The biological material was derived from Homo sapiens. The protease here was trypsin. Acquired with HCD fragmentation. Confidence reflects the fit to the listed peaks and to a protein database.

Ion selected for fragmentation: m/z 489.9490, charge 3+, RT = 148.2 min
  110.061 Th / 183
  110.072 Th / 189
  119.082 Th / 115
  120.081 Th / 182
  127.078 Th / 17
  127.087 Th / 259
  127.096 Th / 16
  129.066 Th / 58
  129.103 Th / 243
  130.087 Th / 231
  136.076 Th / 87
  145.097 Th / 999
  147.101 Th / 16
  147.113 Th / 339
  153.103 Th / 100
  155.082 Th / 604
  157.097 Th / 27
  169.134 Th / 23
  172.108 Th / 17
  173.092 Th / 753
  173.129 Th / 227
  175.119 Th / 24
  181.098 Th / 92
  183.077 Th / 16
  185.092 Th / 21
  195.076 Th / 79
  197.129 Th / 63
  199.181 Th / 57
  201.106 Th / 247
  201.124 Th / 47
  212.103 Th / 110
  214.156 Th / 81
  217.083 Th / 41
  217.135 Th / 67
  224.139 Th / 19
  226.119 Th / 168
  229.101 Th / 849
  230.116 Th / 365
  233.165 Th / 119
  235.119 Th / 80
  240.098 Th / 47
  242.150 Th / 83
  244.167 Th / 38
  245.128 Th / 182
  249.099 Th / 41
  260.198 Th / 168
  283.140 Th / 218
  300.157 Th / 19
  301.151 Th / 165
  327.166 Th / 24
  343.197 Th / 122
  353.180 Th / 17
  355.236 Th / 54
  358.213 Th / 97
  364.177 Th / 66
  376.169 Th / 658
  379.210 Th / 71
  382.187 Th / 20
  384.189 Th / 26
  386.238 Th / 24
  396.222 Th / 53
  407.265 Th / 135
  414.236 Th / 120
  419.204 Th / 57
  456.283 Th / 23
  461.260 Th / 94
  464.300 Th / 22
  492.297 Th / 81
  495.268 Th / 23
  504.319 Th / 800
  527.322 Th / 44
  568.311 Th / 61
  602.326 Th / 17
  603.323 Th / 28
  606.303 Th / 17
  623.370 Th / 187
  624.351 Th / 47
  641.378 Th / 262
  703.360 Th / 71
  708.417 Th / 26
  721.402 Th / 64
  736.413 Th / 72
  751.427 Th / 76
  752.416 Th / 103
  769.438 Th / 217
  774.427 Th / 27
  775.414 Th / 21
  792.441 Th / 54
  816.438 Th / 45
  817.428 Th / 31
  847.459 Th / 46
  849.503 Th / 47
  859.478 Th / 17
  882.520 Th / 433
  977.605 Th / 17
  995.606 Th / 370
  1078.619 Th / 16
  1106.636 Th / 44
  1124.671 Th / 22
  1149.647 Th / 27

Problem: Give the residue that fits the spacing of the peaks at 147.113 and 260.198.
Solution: They sit 113.085 apart, and that matches leucine or isoleucine (L/I) (residue mass 113.084).

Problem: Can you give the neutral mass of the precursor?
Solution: Mass (neutral) 1466.825 Da, computed as (m/z − 1.00728) × 3.

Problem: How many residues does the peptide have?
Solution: 13 residues.

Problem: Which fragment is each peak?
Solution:
| m/z | ion |
|---|---|
| 147.11 | y(1) +K |
| 260.20 | y(2) +I |
| 407.27 | y(3) +F |
| 504.32 | y(4) +P |
| 641.38 | y(5) +H |
| 769.44 | y(6) +Q |
| 882.52 | y(7) +L |
| 995.61 | y(8) +L |
| 173.09 | b(2) +AT |
| 129.10 | y(1)-H2O |
| 130.09 | y(1)-NH3 |
| 624.35 | y(5)-NH3 |
| 752.42 | y(6)-NH3 |
| 1106.64 | y(9)-NH3 |
| 155.08 | b(2)-H2O |
| 226.12 | b(3)-H2O |
| 327.17 | b(4)-H2O |
| 568.31 | b(6)-H2O |
| 145.10 | a(2) |
| 212.10 | int(TQ-H2O) |
| 214.16 | int(QL-CO) |
| 217.14 | int(PF-CO) |
| 230.12 | int(TQ) |
| 235.12 | int(HP) |
| 242.15 | int(QL) |
| 245.13 | int(PF) |
| 283.14 | int(ATQ-H2O) |
| 301.15 | int(ATQ) |
| 343.20 | int(TQL) |
| 355.24 | int(QLL) |
| 358.21 | int(PFI) |
| 379.21 | int(LQH) |
| 382.19 | int(HPF) |
| 414.24 | int(ATQL) |
| 456.28 | int(TQLL) |
| 492.30 | int(LLQH) |
| 110.07 | immonium H |
| 120.08 | immonium F |

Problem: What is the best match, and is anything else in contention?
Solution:
  ATATQLLQHPFIK (prob. 0.90)

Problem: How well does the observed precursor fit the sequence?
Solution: Against the calculated m/z of 489.9488, the error is +0.4 ppm.

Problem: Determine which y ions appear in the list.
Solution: y1, y2, y3, y4, y5, y6, y7 and y8.

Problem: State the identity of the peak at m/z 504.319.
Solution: The annotation at m/z 504.319 is y(4), which stands for the last 4 residues (PFIK), charge 1+.

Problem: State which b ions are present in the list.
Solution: b2.